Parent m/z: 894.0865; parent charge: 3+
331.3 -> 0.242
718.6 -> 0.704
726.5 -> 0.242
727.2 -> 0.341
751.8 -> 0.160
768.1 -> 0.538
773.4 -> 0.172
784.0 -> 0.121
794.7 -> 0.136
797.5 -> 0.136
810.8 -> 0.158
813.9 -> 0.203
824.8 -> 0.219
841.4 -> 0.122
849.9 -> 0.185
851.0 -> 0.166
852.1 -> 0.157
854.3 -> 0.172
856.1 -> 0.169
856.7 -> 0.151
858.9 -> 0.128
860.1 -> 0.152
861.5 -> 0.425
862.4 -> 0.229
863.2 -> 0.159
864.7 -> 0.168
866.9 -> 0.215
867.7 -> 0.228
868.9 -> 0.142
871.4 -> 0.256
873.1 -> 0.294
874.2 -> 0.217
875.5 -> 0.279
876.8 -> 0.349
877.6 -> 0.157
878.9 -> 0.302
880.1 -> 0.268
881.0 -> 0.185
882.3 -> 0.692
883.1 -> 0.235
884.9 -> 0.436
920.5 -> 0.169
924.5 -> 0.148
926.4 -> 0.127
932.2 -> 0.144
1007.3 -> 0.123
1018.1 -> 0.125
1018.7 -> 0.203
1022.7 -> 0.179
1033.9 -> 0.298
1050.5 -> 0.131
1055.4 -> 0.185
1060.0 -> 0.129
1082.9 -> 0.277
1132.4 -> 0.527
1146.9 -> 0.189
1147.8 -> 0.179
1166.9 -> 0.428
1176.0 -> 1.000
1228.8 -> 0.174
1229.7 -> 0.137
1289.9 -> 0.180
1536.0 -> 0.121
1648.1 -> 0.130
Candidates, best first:
1) [Acetyl]-ATDHAQQQQQQEVIEEEEVSSPK | almost certain
PTMs: acetylation on the N-terminus
Molecular formula: C110H174N32O46
Calculated mass: 2679.2260 Da
Error: +4.4 ppm
Share of listed intensity explained: 28%
Backbone bonds with an ion: 10 of 22
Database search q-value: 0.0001
Protein: Small rubber particle protein (SELMODRAFT_146719, D8RFN9)
Precursor neutral mass: 2679.238 Da
Fragment matches: 1176.0 y20++ or b20++, 718.6 b12++, 768.1 b13++, 1132.4 b19++, 1082.9 b18++, 880.1 y15++ or b15-H2O++, 331.3 y3+, 824.8 b14++, 751.8 y13++, 856.7 y22+++, 1050.5 b9+, 1018.1 b17++

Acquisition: The specimen is from Selaginella moellendorffii. Recorded for this sample: run type: fraction series; material: green tissue; extract: native protein extract, size exclusion chromatography; fraction: SEC fraction 26. The peptides result from digestion with trypsin. Spectra were acquired on Orbitrap Fusion Lumos. Fragments were measured at unit resolution, so match them within 0.5 m/z.